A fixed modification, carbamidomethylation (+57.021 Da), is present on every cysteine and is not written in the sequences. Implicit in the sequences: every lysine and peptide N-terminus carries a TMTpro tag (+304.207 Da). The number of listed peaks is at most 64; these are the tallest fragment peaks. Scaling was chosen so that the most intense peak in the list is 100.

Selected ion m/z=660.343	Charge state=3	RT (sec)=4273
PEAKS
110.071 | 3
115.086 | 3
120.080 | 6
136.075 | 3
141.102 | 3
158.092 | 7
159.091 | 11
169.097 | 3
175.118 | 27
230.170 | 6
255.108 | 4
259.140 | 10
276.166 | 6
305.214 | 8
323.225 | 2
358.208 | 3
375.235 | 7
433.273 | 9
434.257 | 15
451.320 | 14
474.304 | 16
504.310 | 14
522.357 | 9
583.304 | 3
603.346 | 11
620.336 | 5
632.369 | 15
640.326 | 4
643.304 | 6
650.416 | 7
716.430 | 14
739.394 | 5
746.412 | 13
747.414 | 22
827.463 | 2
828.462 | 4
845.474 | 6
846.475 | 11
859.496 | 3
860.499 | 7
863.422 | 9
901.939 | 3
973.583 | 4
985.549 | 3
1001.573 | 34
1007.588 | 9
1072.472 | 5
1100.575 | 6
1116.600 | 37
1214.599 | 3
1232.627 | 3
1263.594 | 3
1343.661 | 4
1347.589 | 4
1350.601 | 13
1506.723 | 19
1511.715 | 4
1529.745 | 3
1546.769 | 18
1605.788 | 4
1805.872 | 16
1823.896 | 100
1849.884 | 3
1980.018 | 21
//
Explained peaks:
y1-NH3+ 158.09
W immonium 159.09
y1+ 175.12
y2-NH3+ 259.14
y2+ 276.17
intact tag 305.21
y3-NH3+ 358.21
y3+ 375.24
b1+ 434.26
y4+ 474.30
y5+ 603.35
b2+ 620.34
y6+ 716.43
y7-H2O+ 827.46
y7+ 845.47
b4+ 863.42
y8+ 1001.57
y9+ 1116.60
y10-NH3+ 1214.60
b7+ 1263.59
Candidate: EWQDDRELEVVTR
Assignment confidence: 99%
Other possibilities: none close
Modified residues: only the fixed ones; Calculated mass: 1978.0081 Da; Intensity explained: 36%; Backbone bonds with an ion: 11 of 12; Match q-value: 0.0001; Organism: Mus musculus; Residues the ladder does not order: Q3-D4
Probable second peptide in the scan: GAAQNIIPASTGAAK [z=3] - b2+ 433.27, y1+ 451.32, b3+ 504.31, y2+ 522.36, b4+ 632.37, y4+ 650.42, b5+ 746.41, b6+ 859.50

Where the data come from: The sample material stems from Mus musculus. The digesting enzyme was trypsin. MS/MS acquired on Orbitrap Fusion Lumos.